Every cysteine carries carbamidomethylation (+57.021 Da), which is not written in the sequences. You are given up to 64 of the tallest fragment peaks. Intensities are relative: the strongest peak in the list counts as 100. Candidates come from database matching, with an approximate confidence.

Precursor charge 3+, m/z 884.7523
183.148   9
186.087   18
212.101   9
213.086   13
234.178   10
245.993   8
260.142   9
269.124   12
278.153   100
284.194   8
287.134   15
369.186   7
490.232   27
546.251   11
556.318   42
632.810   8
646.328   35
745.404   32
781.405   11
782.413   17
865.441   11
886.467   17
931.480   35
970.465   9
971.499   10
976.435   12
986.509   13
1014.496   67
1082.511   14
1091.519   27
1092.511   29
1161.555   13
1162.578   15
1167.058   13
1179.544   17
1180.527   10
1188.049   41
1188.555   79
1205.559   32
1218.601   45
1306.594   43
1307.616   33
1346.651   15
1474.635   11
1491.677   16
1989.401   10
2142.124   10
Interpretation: (+43.01)-AATLRPETMFGQTNCWVRPDMK
Certainty: near certain
Molecular formula: C113H178N34O34S3
Theoretical neutral mass: 2651.2407 Da
Precursor mass error: -2.1 ppm
Source protein: Leucine--tRNA ligase, cytoplasmic (LARS1, Q9P2J5)
Protein positions: 291-312
Organism: Homo sapiens
Precursor neutral mass: 2651.235 Da
Order not fixed by the main ion series: A1-A2, L4-R5, P6-E7, T8-M9, P19-D20, M21-K22
Peak assignments: 278.153 = y2, 490.232 = y4, 646.328 = y5, 745.404 = y6, 931.480 = y7, 1091.519 = y8, 546.251 = y8(2+), 1205.559 = y9, 1306.594 = y10, 1491.677 = y12, 186.087 = b2, 287.134 = b3, 556.318 = b5, 782.413 = b7, 1014.496 = b9, 1161.555 = b10, 1218.601 = b11, 1346.651 = b12, 1188.049 = b20(2+), 260.142 = y2-H2O, 1474.635 = y12-NH3, 269.124 = b3-H2O, 865.441 = b8-H2O, 1179.544 = b20-NH3(2+), 986.509 = a9, 213.086 = internal-PD, 369.186 = internal-RPD, 1188.555 = b20(2+) iso1

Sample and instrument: The sample originates from Homo sapiens. Conditions of this sample: material: lung tissue; clinical group: lung squamous cell carcinoma tumor; method: label-free LC-MS/MS, Q Exactive, basic reversed-phase fractionation; fraction: bRPLC fraction 01. Which fragmentation method? HCD.